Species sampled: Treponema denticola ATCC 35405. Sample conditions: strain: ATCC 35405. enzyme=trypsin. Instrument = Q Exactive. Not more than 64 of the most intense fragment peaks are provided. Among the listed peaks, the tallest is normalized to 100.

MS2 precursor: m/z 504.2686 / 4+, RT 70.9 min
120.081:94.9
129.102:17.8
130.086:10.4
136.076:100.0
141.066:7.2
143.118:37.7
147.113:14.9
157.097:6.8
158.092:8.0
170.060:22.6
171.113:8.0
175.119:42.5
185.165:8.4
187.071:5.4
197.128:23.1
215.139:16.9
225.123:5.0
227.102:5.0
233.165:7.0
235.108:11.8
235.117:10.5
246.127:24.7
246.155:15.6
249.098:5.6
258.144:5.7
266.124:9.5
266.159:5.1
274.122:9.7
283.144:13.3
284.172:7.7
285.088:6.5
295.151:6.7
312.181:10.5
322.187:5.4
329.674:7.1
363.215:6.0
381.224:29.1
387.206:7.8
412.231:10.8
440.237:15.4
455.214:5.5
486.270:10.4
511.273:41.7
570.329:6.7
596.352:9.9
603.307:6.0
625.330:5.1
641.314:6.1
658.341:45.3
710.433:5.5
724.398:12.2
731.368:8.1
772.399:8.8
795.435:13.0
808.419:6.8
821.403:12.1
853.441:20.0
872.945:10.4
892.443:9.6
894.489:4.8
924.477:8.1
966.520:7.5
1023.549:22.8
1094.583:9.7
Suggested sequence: VGIELRPEIDAYFAQHR
Reliability: secure
Runners-up: none in contention
Mods: none; Formula: C91H140N26O26; Monoisotopic mass: 2013.0432 Da; Precursor error: +1.0 ppm; Intensity explained: 55%; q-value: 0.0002; Residues the ladder does not order: V1-G2, L5-D10
What each peak is: 120.08 immonium F; 129.10 a2; 136.08 immonium Y; 143.12 GI-28 internal; 157.10 b2; 158.09 y1-17; 171.11 GI internal; 175.12 y1; 187.07 DA internal; 227.10 PE internal; 235.11 AY internal; 266.12 QH internal; 295.15 y2-17; 312.18 y2; 329.67 y5^2+; 440.24 y3; 455.21 PEID internal; 511.27 y4; 641.31 y5-17; 658.34 y5; 808.42 y13^2+; 821.40 y6; 872.95 y14^2+; 892.44 y7